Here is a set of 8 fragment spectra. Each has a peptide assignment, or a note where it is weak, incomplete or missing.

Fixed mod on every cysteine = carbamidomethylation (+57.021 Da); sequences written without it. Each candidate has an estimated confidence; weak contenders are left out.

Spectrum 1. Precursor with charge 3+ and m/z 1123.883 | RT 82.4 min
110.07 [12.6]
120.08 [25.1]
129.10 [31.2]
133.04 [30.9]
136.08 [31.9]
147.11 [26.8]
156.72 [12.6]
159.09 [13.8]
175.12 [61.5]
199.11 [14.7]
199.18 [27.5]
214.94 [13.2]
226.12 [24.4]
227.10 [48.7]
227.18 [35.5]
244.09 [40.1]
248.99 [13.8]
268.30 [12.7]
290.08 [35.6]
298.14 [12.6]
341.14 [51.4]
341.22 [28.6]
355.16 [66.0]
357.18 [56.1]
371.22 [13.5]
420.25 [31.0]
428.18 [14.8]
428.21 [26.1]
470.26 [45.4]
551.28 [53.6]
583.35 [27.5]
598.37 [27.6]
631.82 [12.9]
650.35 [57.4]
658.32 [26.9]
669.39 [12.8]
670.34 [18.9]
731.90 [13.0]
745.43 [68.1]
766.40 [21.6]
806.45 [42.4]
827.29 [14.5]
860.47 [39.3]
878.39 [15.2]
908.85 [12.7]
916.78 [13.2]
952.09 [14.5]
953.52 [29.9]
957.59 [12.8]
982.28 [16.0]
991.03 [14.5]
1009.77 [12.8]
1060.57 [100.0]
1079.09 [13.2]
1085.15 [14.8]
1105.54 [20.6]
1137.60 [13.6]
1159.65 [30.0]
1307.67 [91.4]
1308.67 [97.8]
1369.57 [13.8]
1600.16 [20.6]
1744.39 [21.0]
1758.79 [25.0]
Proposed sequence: ILNELAELKNEYDDLCEPEQFGVVMSSVK
ID confidence: highly likely, 90%
Peaks accounted for:
mz,ion
120.08,imm(F)
129.10,y1-18
133.04,imm(C(cam))
136.08,imm(Y)
147.11,y1
199.18,a2
227.18,b2
341.22,b3
355.16,PEQ internal
357.18,LNE internal
420.25,y4
428.21,NELA internal
470.26,b4
551.28,y5
583.35,b5
650.35,y6
658.32,PEQFGV internal
766.40,b7-17
806.45,y8
953.52,y9
1307.67,y12
1308.67,y12 isotope

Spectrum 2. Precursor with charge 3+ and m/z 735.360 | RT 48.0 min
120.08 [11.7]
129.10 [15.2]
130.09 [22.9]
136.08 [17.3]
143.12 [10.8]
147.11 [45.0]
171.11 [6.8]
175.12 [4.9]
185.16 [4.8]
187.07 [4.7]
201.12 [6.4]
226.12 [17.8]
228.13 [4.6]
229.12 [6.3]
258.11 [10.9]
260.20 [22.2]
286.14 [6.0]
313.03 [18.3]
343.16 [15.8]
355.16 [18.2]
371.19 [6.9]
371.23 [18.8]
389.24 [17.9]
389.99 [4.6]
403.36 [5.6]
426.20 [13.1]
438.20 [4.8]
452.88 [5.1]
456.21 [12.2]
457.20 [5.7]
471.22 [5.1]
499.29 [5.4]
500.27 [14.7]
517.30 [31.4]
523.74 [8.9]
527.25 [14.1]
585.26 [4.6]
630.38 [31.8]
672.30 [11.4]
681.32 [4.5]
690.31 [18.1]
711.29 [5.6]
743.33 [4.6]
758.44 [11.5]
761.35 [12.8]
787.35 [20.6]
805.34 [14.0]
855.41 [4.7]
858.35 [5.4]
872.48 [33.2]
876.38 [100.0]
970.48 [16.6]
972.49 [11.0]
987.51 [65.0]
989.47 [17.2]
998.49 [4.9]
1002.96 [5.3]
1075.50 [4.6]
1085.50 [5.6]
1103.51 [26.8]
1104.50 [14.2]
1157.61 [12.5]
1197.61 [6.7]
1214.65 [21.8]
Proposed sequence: APQETYADIGGLDNQIQEIK selected as M+1
ID confidence: highly likely, 90%
Peaks accounted for:
mz,ion
129.10,y1-18
130.09,y1-17
136.08,imm(Y)
143.12,IG-28 internal
147.11,y1
171.11,IG internal
187.07,AD internal
201.12,DI-28 internal
226.12,PQ internal
228.13,IGG internal
229.12,DI internal
258.11,QE internal
260.20,y2
286.14,DIG internal
343.16,LDN internal
355.16,PQE internal
371.23,y3-18
389.24,y3
426.20,b4
456.21,PQET internal
471.22,LDNQ internal
499.29,y4-18
500.27,y4-17
517.30,y4
527.25,b5
630.38,y5
672.30,b6-18
690.31,b6
758.44,y6
761.35,b7
858.35,b8-18
872.48,y7
876.38,b8
970.48,y8-17
987.51,y8
1085.50,b11-18
1103.51,b11
1157.61,y10
1197.61,y11-17
1214.65,y11

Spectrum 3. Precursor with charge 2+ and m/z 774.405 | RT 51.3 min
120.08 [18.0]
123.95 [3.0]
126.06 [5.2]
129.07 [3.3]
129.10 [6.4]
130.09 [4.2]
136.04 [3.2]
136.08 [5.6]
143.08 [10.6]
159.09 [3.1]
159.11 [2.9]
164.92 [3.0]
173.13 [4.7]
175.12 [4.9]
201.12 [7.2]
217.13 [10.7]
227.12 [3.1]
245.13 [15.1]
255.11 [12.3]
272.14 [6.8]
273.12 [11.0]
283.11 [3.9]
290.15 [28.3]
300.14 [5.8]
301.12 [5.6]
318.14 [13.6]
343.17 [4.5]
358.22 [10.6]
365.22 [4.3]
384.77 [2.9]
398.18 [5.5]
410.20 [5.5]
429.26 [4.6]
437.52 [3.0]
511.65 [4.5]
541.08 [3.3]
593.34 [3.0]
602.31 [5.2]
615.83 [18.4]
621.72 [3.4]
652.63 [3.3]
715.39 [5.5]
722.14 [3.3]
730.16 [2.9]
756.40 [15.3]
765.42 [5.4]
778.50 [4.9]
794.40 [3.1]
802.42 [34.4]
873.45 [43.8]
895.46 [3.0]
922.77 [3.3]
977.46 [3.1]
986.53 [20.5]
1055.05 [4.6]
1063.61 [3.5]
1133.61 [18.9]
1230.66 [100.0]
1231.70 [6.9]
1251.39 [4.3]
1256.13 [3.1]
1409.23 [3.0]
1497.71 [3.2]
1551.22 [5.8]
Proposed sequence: (ac)-QFPFLASIQNQGR
ID confidence: almost certain, 99%
Peaks accounted for:
mz,ion
120.08,imm(F)
143.08,a1
173.13,SI-28 internal
175.12,y1
201.12,SI internal
217.13,FP-28 internal
245.13,FP internal
290.15,a2
300.14,b2-18
301.12,b2-17
318.14,b2
398.18,b3-17
602.31,y5
615.83,y11^2
802.42,y7
873.45,y8
986.53,y9
1133.61,y10
1230.66,y11

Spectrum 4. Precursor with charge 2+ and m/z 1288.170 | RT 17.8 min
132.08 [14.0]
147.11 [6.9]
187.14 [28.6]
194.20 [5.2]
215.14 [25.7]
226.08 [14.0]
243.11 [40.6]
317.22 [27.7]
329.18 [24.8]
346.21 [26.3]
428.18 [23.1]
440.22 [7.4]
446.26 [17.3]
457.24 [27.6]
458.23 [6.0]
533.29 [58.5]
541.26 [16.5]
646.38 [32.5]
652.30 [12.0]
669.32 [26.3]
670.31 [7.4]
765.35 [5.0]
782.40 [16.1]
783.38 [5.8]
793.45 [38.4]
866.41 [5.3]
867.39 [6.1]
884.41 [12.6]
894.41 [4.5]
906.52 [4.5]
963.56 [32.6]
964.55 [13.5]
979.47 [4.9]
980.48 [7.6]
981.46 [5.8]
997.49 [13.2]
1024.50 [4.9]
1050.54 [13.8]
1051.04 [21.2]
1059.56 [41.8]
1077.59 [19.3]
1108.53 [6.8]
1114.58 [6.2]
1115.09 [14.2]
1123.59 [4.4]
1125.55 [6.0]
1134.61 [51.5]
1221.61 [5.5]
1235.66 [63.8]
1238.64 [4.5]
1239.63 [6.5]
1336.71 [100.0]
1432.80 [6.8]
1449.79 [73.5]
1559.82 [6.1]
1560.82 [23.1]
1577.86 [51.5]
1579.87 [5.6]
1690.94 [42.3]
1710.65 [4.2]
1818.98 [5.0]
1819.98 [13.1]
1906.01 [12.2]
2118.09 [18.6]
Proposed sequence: TLNQPDSQLQLTTGNGLFLSEGLK selected as M+1
ID confidence: highly likely, 90%
Peaks accounted for:
mz,ion
147.11,y1
187.14,a2
215.14,b2
243.11,NQ internal
317.22,y3
329.18,b3
440.22,b4-17
446.26,y4
457.24,b4
533.29,y5
541.26,PDSQL internal
646.38,y6
652.30,b6-17
669.32,b6
793.45,y7
866.41,b8-18
867.39,b8-17
884.41,b8
906.52,y8
963.56,y9
979.47,b9-18
980.48,b9-17
997.49,b9
1050.54,y20-18^2
1051.04,y20-17^2
1059.56,y20^2
1077.59,y10
1108.53,b10-17
1114.58,y21-18^2
1115.09,y21-17^2
1123.59,y21^2
1125.55,b10
1134.61,y11
1221.61,b11-17
1235.66,y12
1238.64,b11
1336.71,y13
1449.79,y14
1559.82,y15-18
1560.82,y15-17
1577.86,y15
1690.94,y16
1818.98,y17
1819.98,y17 isotope
1906.01,y18
2118.09,y20

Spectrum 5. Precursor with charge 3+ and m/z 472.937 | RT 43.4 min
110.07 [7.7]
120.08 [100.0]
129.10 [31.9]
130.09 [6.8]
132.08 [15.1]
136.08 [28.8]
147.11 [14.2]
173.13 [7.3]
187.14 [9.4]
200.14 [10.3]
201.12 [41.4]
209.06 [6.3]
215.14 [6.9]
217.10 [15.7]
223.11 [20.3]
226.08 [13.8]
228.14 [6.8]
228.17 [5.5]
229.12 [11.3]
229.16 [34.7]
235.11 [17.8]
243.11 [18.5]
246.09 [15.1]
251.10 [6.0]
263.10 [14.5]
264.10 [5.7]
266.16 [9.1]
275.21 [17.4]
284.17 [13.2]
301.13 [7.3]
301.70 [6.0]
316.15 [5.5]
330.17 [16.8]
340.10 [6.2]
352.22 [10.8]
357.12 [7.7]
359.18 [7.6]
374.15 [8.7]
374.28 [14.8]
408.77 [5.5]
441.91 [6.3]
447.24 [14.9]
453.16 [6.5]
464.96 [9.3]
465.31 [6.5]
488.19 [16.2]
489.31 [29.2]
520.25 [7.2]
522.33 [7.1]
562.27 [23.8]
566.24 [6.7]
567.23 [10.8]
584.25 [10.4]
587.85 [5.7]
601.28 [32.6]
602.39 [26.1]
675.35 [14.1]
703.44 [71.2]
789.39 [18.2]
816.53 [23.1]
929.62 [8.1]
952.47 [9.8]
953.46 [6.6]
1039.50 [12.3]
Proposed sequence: NQMNLLTLDVKK
ID confidence: almost certain, 99%
Peaks accounted for:
mz,ion
129.10,y1-18
130.09,y1-17
147.11,y1
226.08,b2-17
243.11,b2
275.21,y2
301.70,y5^2
330.17,TLD internal
352.22,y6^2
357.12,b3-17
359.18,MNL internal
374.15,b3
374.28,y3
408.77,y7^2
465.31,y8^2
488.19,b4
489.31,y4
522.33,y9^2
584.25,b5-17
587.85,y10^2
601.28,b5
602.39,y5
703.44,y6
816.53,y7
929.62,y8

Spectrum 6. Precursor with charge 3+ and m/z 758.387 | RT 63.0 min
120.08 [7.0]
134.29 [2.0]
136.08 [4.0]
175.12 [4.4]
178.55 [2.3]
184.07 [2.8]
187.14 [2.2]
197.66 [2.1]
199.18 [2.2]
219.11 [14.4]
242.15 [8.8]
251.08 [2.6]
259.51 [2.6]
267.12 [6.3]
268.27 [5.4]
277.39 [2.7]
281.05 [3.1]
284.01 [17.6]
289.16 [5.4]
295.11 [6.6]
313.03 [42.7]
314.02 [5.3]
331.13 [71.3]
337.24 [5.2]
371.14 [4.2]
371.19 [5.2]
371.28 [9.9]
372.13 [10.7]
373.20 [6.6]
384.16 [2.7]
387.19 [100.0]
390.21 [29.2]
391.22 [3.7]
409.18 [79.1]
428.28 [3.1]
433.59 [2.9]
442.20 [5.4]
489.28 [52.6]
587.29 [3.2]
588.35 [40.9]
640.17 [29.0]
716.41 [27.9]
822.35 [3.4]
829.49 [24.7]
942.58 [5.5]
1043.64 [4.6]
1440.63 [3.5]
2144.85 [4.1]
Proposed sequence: YMMN(deam)SVLENFTILQVVTNR
ID confidence: about even, 40%
Lower-ranked matches: YMMNSVLENFTILQVVTNR selected as M+1, less likely, 30%; YMMNSVLEN(deam)FTILQVVTNR, less likely, 30%
Peaks accounted for (first sequence):
mz,ion
120.08,imm(F)
136.08,imm(Y)
175.12,y1
267.12,a2
289.16,y2
295.11,b2
390.21,y3
489.28,y4
588.35,y5
716.41,y6
822.35,b7-18
829.49,y7
942.58,y8

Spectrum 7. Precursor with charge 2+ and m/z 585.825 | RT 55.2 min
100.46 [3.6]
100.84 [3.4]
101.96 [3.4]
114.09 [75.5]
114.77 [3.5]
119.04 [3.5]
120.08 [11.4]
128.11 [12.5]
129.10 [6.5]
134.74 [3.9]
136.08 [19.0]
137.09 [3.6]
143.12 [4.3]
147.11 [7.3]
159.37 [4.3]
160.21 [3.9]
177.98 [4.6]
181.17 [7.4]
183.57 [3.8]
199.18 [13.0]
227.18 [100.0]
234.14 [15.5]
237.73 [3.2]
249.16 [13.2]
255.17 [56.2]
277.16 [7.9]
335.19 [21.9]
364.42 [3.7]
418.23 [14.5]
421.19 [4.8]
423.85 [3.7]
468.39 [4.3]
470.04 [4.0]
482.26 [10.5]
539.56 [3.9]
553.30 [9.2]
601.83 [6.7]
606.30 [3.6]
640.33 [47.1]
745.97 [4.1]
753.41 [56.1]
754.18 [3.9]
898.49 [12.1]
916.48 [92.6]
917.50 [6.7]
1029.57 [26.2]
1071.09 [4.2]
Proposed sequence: (ac)-VLYLSAFTSK
ID confidence: almost certain, 99%
Peaks accounted for:
mz,ion
114.09,a1
120.08,imm(F)
129.10,y1-18
136.08,imm(Y)
147.11,y1
227.18,a2
234.14,y2
255.17,b2
277.16,y5^2
335.19,y3
418.23,b3
482.26,y4
553.30,y5
640.33,y6
753.41,y7
916.48,y8
1029.57,y9

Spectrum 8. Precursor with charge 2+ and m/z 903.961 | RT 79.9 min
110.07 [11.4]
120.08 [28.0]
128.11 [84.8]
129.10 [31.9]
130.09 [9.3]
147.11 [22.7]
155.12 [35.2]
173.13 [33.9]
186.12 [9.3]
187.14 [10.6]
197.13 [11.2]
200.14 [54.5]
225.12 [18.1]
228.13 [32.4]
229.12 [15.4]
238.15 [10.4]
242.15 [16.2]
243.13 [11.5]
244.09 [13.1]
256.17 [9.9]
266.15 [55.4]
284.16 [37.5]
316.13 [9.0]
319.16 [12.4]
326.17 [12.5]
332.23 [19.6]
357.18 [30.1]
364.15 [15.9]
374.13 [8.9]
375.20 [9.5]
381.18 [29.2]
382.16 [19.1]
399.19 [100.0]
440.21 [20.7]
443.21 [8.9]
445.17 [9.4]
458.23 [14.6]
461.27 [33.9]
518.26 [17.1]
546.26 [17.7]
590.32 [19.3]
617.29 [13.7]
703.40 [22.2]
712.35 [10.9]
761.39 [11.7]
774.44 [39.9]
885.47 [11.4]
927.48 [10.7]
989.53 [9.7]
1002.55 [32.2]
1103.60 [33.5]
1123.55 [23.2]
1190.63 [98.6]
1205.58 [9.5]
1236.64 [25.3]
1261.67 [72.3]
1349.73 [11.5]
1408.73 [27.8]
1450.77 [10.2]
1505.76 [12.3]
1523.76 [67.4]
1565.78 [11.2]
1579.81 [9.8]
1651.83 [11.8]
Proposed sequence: (ac)-LQDFASTVEALEEGKK
ID confidence: almost certain, 99%
Peaks accounted for:
mz,ion
120.08,imm(F)
128.11,a1
129.10,y1-18
130.09,y1-17
147.11,y1
186.12,GK internal
225.12,LE-18 internal
229.12,VE internal
243.13,LE internal
244.09,QD internal
256.17,a2
266.15,b2-18
284.16,b2
332.23,y3
381.18,b3-18
382.16,b3-17
399.19,b3
443.21,EALE internal
461.27,y4
518.26,a4
546.26,b4
590.32,y5
617.29,b5
703.40,y6
774.44,y7
885.47,y8-18
1002.55,y9
1103.60,y10
1190.63,y11
1261.67,y12
1408.73,y13
1523.76,y14
1651.83,y15

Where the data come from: The sample originates from Homo sapiens. The proteins underwent trypsin digestion. Fragmentation = HCD.